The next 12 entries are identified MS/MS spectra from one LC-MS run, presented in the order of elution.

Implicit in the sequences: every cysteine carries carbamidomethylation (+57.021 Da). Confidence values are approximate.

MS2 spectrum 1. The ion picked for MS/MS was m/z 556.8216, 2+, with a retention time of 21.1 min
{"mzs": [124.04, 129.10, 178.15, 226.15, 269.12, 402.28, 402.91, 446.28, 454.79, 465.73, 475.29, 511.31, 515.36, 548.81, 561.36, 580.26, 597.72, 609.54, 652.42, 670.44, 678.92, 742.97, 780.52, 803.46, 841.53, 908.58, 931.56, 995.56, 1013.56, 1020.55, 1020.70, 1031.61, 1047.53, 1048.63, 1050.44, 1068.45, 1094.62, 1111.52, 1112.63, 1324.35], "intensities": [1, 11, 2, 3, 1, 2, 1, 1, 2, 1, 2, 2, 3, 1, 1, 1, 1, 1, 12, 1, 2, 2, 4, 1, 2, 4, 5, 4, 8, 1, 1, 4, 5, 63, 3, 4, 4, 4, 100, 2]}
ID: GM[Oxidation]QKHLRKV
Estimated confidence: 90%
Calculated mass: 1111.6284 Da
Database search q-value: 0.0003
Source protein: Zinc finger protein Rlf (RLF, Q13129)
Position in protein: 970-978
Marked peaks: 1112.63 -> parent | 652.42 -> y5 | 931.56 -> b8-CH4SO | 780.52 -> y6 | 995.56 -> b8 | 908.58 -> y7 | 515.36 -> y4 | 402.28 -> y3 | 454.79 -> y7^2 | 803.46 -> b7-CH4SO | 446.28 -> y7-NH3^2 | 580.26 -> b5-H2O | 269.12 -> b3-CH4SO

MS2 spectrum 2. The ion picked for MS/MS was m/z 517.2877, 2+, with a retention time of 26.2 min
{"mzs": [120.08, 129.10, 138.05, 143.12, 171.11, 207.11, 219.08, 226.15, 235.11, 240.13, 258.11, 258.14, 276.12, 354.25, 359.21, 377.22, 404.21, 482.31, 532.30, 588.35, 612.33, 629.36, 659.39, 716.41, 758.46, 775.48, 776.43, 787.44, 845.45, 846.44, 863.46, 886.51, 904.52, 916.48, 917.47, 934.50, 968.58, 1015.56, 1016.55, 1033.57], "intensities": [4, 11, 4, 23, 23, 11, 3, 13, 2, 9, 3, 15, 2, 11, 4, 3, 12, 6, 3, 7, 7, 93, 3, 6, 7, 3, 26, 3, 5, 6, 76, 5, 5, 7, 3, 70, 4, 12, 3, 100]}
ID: VASFPKKQE
Estimated confidence: 99%
Calculated mass: 1032.5604 Da
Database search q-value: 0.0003
Source protein: Cytochrome c oxidase subunit 7A2, mitochondrial (COX7A2, P14406)
Position in protein: 75-83
Marked peaks: 1033.57 -> parent | 629.36 -> y5 | 863.46 -> y7 | 934.50 -> y8 | 776.43 -> y6 | 171.11 -> b2 | 143.12 -> a2 | 258.14 -> b3 | 226.15 -> internal-PK | 404.21 -> y3 | 207.11 -> internal-SF-CO | 354.25 -> internal-PKK | 240.13 -> b3-H2O | 916.48 -> y8-H2O | 758.46 -> b7 | 612.33 -> y5-NH3 | 482.31 -> internal-PKKQ | 846.44 -> y7-NH3 | 845.45 -> y7-H2O | 886.51 -> b8 | 120.08 -> immonium F | 532.30 -> y4 | 917.47 -> y8-NH3 | 258.11 -> y2-H2O | 235.11 -> internal-SF | 276.12 -> y2

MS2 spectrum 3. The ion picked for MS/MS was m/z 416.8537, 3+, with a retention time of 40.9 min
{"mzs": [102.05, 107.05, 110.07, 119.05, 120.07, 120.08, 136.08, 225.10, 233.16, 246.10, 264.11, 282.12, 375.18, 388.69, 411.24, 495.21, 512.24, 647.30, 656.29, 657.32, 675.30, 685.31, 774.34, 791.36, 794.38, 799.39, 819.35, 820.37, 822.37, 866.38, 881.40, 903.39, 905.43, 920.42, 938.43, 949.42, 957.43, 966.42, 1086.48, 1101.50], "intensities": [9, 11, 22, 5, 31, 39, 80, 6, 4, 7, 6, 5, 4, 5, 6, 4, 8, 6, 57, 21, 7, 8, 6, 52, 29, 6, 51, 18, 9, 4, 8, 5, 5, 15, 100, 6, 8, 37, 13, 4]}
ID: GSHSMRYFYT
Estimated confidence: 99%
Calculated mass: 1247.5393 Da
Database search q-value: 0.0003
Source protein: HLA class I histocompatibility antigen, B alpha chain (HLA-B, P01889)
Position in protein: 25-34
Marked peaks: 938.43 -> a8 | 136.08 -> immonium Y | 656.29 -> b6 | 791.36 -> a7 | 819.35 -> b7 | 120.08 -> immonium F | 966.42 -> b8 | 120.07 -> y1 | 110.07 -> immonium H | 1086.48 -> y8-H2O | 102.05 -> y1-H2O | 512.24 -> internal-HSMR | 225.10 -> internal-SH | 264.11 -> b3-H2O | 282.12 -> b3 | 375.18 -> y5^2

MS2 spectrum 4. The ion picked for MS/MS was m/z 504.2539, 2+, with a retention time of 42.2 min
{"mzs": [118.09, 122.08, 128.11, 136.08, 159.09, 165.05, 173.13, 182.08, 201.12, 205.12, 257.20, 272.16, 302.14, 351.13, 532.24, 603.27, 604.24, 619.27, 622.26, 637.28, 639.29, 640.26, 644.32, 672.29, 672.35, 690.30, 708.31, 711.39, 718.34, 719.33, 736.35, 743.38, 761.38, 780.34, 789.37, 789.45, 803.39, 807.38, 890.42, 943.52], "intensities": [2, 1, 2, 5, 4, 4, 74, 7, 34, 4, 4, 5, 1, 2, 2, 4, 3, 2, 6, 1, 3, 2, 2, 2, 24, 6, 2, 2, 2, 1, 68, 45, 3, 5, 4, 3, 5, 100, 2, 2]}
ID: SIAPRM[Oxidation]MSV
Estimated confidence: 95%
Calculated mass: 1006.4940 Da
Source protein: DNA-directed RNA polymerase II subunit RPB2 (POLR2B, P30876)
Position in protein: 1166-1174
Marked peaks: 807.38 -> y7 | 173.13 -> a2 | 736.35 -> y6 | 743.38 -> y7-CH4SO | 201.12 -> b2 | 672.35 -> b6 | 272.16 -> b3 | 803.39 -> b7 | 205.12 -> y2 | 789.37 -> y7-H2O | 639.29 -> y5 | 718.34 -> y6-H2O | 532.24 -> internal-PRM[Oxidation]M | 890.42 -> b8 | 118.09 -> y1 | 619.27 -> internal-PRM[Oxidation]MS

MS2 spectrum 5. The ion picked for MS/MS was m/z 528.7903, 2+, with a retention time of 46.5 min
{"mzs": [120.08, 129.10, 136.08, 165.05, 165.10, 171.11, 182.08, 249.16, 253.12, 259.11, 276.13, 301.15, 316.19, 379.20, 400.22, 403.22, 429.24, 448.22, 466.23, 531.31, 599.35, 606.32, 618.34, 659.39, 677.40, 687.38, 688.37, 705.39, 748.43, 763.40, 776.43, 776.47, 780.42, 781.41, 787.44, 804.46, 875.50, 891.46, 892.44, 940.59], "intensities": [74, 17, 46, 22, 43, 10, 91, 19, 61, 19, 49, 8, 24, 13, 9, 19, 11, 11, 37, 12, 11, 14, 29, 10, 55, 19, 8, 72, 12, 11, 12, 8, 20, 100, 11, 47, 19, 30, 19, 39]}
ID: YLKNSVVAY
Estimated confidence: 99%
Calculated mass: 1055.5651 Da
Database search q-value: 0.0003
Source protein: Transcriptional adapter 1 (TADA1, Q96BN2)
Position in protein: 217-225
Marked peaks: 182.08 -> y1 | 705.39 -> b6 | 253.12 -> y2 | 677.40 -> a6 | 804.46 -> b7 | 136.08 -> immonium Y | 780.42 -> y7 | 687.38 -> b6-H2O | 249.16 -> a2 | 875.50 -> b8 | 606.32 -> b5 | 787.44 -> b7-NH3 | 763.40 -> y7-NH3 | 429.24 -> b8-H2O^2 | 400.22 -> internal-NSVV | 688.37 -> b6-NH3 | 776.47 -> a7 | 301.15 -> internal-NSV

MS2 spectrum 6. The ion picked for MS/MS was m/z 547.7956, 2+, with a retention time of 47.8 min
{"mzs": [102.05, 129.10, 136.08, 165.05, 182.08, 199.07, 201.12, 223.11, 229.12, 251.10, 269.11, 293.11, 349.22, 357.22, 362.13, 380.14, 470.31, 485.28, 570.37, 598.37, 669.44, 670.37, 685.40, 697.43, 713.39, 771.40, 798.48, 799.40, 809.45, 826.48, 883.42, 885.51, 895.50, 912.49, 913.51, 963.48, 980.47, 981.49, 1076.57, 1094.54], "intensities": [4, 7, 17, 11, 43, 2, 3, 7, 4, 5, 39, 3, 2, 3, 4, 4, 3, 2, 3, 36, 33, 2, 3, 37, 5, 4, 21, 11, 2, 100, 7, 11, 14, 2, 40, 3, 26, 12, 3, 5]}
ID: LSRLQVESY
Estimated confidence: 99%
Calculated mass: 1093.5768 Da
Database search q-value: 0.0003
Source protein: Ectopic P granules protein 5 homolog (EPG5, Q9HCE0)
Position in protein: 388-396
Marked peaks: 826.48 -> b7 | 182.08 -> y1 | 913.51 -> b8 | 269.11 -> y2 | 697.43 -> b6 | 598.37 -> b5 | 669.44 -> a6 | 798.48 -> a7 | 136.08 -> immonium Y | 895.50 -> b8-H2O | 981.49 -> y8 | 885.51 -> a8 | 251.10 -> y2-H2O | 380.14 -> y3-H2O | 229.12 -> internal-VE | 102.05 -> immonium E | 357.22 -> b3 | 570.37 -> a5 | 470.31 -> b4 | 201.12 -> b2 | 349.22 -> b6^2 | 485.28 -> internal-SRLQ | 809.45 -> b7-NH3

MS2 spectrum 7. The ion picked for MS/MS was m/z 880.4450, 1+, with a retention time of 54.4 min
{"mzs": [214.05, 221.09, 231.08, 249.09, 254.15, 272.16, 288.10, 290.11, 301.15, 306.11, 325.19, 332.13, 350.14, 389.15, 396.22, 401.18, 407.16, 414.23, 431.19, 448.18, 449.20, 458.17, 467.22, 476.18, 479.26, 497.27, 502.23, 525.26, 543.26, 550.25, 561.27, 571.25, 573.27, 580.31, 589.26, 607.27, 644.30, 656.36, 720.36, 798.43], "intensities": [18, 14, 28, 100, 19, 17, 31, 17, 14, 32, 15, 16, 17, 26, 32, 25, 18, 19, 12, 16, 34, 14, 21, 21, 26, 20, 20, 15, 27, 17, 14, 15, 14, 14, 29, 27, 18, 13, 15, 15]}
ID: AALGTM[Oxidation]TSL
Estimated confidence: 85%
Runners-up: AAIASM[Oxidation]LTS 5%
Calculated mass: 879.4372 Da
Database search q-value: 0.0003
Source protein: ATP-binding cassette sub-family G member 1 (ABCG1, P45844)
Position in protein: 538-546
Marked peaks for the first candidate: 449.20 -> y4-H2O | 306.11 -> internal-GTM[Oxidation] | 396.22 -> b5-H2O | 288.10 -> internal-GTM[Oxidation]-H2O | 607.27 -> y6-H2O | 543.26 -> b6-H2O | 467.22 -> y4 | 497.27 -> b6-CH4SO | 414.23 -> b5 | 254.15 -> internal-LGT-H2O | 407.16 -> internal-GTM[Oxidation]T | 644.30 -> b7-H2O | 272.16 -> internal-LGT | 550.25 -> y5-H2O | 350.14 -> internal-TM[Oxidation]T | 332.13 -> internal-TM[Oxidation]T-H2O | 720.36 -> y7-H2O | 561.27 -> b6

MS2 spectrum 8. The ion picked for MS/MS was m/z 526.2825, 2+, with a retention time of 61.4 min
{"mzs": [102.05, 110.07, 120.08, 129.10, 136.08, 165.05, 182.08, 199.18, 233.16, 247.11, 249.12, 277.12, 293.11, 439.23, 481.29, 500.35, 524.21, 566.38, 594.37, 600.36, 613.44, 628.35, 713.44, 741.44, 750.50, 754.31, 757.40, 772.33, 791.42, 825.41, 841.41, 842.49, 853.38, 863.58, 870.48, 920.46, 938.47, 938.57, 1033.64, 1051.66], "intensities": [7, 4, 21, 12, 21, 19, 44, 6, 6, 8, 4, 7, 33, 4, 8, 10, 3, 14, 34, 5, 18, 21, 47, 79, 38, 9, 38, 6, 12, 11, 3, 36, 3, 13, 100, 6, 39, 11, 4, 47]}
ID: IPRGGLFEY
Estimated confidence: 99%
Calculated mass: 1050.5498 Da
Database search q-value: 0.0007
Source protein: 3-oxo-5-alpha-steroid 4-dehydrogenase 1 (SRD5A1, P18405)
Position in protein: 185-193
Marked peaks: 870.48 -> b8 | 741.44 -> b7 | 713.44 -> a7 | 182.08 -> y1 | 938.47 -> y8 | 842.49 -> a8 | 594.37 -> b6 | 293.11 -> y2-H2O | 136.08 -> immonium Y | 628.35 -> internal-PRGGLF | 120.08 -> immonium F | 566.38 -> a6 | 481.29 -> b5 | 102.05 -> immonium E | 277.12 -> internal-FE | 920.46 -> y8-H2O | 249.12 -> internal-FE-CO | 841.41 -> y7
Apparently also in the isolation window: STLHLVLRL/2 at m/z 526.33, with 439.23 -> b4 | 500.35 -> y4 | 613.44 -> y5 | 750.50 -> y6 | 863.58 -> y7

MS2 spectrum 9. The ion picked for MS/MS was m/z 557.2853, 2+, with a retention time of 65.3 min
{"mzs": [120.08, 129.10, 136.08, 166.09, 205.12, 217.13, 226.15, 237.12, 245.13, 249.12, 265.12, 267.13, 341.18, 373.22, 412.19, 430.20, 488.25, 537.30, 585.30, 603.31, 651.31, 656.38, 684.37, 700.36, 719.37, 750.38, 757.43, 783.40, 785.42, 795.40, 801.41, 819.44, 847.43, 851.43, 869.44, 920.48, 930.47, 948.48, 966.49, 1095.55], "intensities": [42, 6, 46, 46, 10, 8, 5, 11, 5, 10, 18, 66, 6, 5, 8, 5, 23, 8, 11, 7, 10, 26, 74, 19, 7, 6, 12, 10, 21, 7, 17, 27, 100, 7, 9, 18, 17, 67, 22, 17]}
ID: FPKDPVYTF
Estimated confidence: 99%
Calculated mass: 1112.5542 Da
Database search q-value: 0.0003
Source protein: Nuclear protein localization protein 4 homolog (NPLOC4, Q8TAT6)
Position in protein: 456-464
Marked peaks: 847.43 -> b7 | 684.37 -> b6 | 948.48 -> b8 | 267.13 -> y2 | 166.09 -> y1 | 136.08 -> immonium Y | 120.08 -> immonium F | 819.44 -> a7 | 656.38 -> a6 | 488.25 -> b4 | 966.49 -> y8 | 700.36 -> internal-PKDPVY | 920.48 -> a8 | 265.12 -> internal-YT | 930.47 -> b8-H2O | 585.30 -> b5 | 237.12 -> internal-YT-CO | 249.12 -> y2-H2O | 869.44 -> y7 | 412.19 -> y3-H2O | 537.30 -> internal-PKDPV | 217.13 -> a2 | 851.43 -> y7-H2O | 341.18 -> internal-PKD | 226.15 -> internal-PK | 373.22 -> b3 | 430.20 -> y3 | 245.13 -> b2

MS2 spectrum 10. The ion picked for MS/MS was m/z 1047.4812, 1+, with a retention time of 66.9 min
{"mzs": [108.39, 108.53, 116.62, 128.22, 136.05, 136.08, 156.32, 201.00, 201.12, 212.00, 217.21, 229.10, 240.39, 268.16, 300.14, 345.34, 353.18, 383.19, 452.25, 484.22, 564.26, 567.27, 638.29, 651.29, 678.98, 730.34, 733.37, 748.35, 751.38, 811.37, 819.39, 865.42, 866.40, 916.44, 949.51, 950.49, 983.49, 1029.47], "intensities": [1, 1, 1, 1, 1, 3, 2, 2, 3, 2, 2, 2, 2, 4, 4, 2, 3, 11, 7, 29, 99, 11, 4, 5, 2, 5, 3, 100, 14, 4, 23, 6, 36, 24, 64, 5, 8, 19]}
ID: MPAPSPGLDY
Estimated confidence: 99%
Calculated mass: 1046.4743 Da
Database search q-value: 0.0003
Source protein: Apoptosis-stimulating of p53 protein 2 (TP53BP2, Q13625)
Position in protein: 823-832
Marked peaks: 748.35 -> y7 | 564.26 -> y5 | 866.40 -> b9 | 484.22 -> b5 | 916.44 -> y9 | 819.39 -> y8 | 1029.47 -> parent-H2O | 751.38 -> b8 | 383.19 -> internal-PGLD | 567.27 -> internal-PSPGLD | 452.25 -> internal-PSPGL | 651.29 -> y6 | 730.34 -> y7-H2O | 268.16 -> internal-PGL | 638.29 -> b7 | 300.14 -> b3 | 733.37 -> b8-H2O | 136.08 -> immonium Y | 353.18 -> internal-PAPS | 229.10 -> b2

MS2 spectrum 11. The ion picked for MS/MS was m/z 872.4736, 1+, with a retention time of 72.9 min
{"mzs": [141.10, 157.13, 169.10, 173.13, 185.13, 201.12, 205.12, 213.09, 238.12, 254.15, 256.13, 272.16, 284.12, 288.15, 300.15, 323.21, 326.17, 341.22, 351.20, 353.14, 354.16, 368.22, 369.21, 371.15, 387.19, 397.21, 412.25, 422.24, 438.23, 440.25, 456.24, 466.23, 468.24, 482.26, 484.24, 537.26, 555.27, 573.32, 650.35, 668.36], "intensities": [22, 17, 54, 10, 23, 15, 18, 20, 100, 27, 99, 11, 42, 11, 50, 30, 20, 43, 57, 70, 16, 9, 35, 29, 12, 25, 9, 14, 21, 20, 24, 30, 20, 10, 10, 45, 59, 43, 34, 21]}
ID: ALDPASISV
Estimated confidence: 99%
Calculated mass: 871.4651 Da
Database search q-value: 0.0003
Source protein: DCN1-like protein 1 (DCUN1D1, Q96GG9)
Position in protein: 94-102
Marked peaks: 238.12 -> internal-PAS-H2O | 256.13 -> internal-PAS | 555.27 -> b6 | 300.15 -> b3 | 537.26 -> b6-H2O | 573.32 -> y6 | 284.12 -> internal-DPA | 369.21 -> a4 | 650.35 -> b7-H2O | 371.15 -> internal-DPAS | 397.21 -> b4 | 456.24 -> internal-PASIS | 185.13 -> b2 | 668.36 -> b7 | 440.25 -> a5 | 468.24 -> b5 | 326.17 -> internal-LDP | 205.12 -> y2 | 157.13 -> a2 | 288.15 -> internal-SIS | 272.16 -> a3

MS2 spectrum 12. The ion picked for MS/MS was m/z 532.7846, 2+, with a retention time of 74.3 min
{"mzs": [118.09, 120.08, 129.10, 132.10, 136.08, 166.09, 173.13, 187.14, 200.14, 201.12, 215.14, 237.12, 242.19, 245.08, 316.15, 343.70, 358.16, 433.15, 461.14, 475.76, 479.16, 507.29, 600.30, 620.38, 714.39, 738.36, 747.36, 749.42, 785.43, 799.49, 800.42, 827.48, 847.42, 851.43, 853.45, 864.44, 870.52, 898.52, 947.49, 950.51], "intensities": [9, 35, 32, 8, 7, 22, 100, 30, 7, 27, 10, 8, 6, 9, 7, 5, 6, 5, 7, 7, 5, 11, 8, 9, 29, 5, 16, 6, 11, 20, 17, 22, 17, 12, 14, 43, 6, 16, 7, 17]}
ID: SLDELKNFV
Estimated confidence: 99%
Calculated mass: 1063.5550 Da
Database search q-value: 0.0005
Source protein: Midasin (MDN1, Q9NU22)
Position in protein: 2878-2886
Marked peaks: 173.13 -> a2 | 864.44 -> y7 | 120.08 -> immonium F | 201.12 -> b2 | 847.42 -> y7-NH3 | 800.42 -> b7 | 507.29 -> y4 | 620.38 -> y5 | 245.08 -> internal-DE | 118.09 -> y1 | 316.15 -> b3 | 947.49 -> b8 | 358.16 -> internal-LDE | 749.42 -> y6 | 242.19 -> internal-LK

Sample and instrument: Conditions of this sample: organism: Homo sapiens infected with Mycobacterium bovis BCG; strain: THP-1; material: macrophage-like cells (PMA-differentiated); treatment: infection with BCG-GFP; extract: HLA class I-bound peptides (W6/32 immunoprecipitation); fraction: pooled odd HPLC fractions. Data were acquired on peptides that had not been treated with a protease. Instrument for these spectra: Orbitrap Fusion Lumos.